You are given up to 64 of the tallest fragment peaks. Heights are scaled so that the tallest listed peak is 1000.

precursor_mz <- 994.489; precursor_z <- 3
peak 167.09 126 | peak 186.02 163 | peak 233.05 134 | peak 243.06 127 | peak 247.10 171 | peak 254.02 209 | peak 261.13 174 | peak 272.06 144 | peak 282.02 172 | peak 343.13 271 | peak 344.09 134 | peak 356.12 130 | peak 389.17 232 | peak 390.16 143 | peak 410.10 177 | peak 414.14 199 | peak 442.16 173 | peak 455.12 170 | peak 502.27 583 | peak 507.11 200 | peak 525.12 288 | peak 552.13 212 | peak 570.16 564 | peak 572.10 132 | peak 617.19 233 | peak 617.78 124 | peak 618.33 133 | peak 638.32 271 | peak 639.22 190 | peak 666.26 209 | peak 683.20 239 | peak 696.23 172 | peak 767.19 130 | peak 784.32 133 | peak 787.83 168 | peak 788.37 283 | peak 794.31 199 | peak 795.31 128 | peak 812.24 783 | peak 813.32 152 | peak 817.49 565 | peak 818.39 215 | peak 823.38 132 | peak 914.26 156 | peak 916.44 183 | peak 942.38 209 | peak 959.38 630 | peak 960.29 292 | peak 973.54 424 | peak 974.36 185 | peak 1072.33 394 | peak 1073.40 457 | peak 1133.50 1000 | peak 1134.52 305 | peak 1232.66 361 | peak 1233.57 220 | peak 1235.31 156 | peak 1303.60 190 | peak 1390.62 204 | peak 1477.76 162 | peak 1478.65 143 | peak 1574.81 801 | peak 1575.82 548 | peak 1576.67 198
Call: (cam)-GPDQDIEFIYTAPSSAVC(cam)GVSLDIGGKK
ID confidence: 45%
Close rivals: GPD(cam)QDIEFIYTAPSSAVC(cam)GVSLDIGGKK (confidence 20%)
Same sequence; the site is what is uncertain.
Matched peaks, assuming the first: y4 = 389.17, b4 = 455.12, y5 = 502.27, b5-H2O = 552.13, b5 = 570.16, y6 or y12++ = 617.19, b6-NH3 = 666.26, b6 = 683.20, y14++ = 696.23, y22+++ = 767.19, a7 = 784.32, y16++ = 788.37, b7-H2O = 794.31, b7-H2O isotope = 795.31, b7 = 812.24, b7 isotope = 813.32, y8 = 817.49, y8 isotope = 818.39, y17++ = 823.38, y9 = 916.44, b8-NH3 = 942.38, b8 = 959.38, b8 isotope = 960.29, y10 = 973.54, y10 isotope = 974.36, b9 = 1072.33, y11 = 1133.50, y11 isotope = 1134.52, y12 = 1232.66, y12 isotope = 1233.57, y13 = 1303.60, y14 or b12-NH3 = 1390.62, y15 = 1477.76, y15 isotope = 1478.65, y16 = 1574.81, y16 isotope = 1575.82

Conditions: Digest: trypsin. Which fragmentation method? HCD. Fragments were measured at unit resolution, so match them within 0.5 m/z.